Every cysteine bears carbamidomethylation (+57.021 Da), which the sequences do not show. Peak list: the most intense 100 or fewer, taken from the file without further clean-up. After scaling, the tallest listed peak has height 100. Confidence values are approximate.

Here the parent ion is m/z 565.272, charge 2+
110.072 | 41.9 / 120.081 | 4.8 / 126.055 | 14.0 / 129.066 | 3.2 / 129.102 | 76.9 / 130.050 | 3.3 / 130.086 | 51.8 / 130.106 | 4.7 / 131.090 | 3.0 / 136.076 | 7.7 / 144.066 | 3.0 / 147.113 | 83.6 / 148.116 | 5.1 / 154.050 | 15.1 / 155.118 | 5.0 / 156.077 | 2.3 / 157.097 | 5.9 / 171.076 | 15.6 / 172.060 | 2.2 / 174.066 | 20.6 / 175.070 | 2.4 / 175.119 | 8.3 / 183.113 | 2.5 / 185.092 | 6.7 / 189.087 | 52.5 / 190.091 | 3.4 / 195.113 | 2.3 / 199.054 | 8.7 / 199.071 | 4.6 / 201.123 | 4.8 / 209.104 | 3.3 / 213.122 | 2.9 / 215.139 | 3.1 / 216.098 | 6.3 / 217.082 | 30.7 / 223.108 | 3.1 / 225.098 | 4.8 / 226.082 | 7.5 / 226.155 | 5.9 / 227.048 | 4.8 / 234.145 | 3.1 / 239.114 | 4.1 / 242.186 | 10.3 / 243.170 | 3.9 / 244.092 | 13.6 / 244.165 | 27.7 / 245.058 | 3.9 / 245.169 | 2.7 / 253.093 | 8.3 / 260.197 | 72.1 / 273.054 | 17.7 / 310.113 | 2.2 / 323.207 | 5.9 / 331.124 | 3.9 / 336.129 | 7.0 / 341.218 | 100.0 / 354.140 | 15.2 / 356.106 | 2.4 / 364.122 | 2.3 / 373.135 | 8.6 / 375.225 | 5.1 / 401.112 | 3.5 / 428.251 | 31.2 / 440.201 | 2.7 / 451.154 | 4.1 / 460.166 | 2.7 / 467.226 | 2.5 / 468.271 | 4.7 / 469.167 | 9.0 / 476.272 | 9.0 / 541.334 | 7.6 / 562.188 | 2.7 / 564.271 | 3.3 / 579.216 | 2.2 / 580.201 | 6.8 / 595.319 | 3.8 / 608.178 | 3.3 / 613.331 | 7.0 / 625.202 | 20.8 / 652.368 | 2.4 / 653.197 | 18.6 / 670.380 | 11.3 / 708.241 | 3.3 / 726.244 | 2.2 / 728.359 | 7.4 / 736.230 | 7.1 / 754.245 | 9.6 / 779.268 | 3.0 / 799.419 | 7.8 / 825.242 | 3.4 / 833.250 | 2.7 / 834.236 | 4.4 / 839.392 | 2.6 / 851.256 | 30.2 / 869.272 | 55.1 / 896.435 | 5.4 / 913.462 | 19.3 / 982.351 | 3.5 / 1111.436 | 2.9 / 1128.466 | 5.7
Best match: SENEEISPPK
Certainty: very strong, 99%
Competing matches: -
Modified residues: none
Matched intensity: 47%
Order not shown by the fragments: S1-E2
Labelled peaks: 147.113 [y1 +K], 244.165 [y2 +P], 341.218 [y3 +P], 428.251 [y4 +S], 541.334 [y5 +I], 670.380 [y6 +E], 799.419 [y7 +E], 913.462 [y8 +N], 217.082 [b2 +SE], 331.124 [b3 +N], 460.166 [b4 +E], 129.102 [y1-18], 130.086 [y1-17], 226.155 [y2-18], 323.207 [y3-18], 652.368 [y6-18], 896.435 [y8-17], 199.071 [b2-18], 189.087 [a2], 373.135 [ENE internal], 130.106 [y1-18 M+1], 131.090 [y1-17 M+1], 148.116 [y1 M+1], 190.091 [a2 M+1], 245.169 [y2 M+1]

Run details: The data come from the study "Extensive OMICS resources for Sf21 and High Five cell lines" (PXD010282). The study's record names Spodoptera frugiperda and Trichoplusia ni. The sample: strain: Sf21; material: cells; extract: tryptic peptides, high pH reversed-phase prefractionated; method: MaxQuant Andromeda peak list, HCD FTMS. Enzyme used for proteolysis: trypsin. Fragment peaks have been charge-reduced to 1+ wherever their charge could be determined.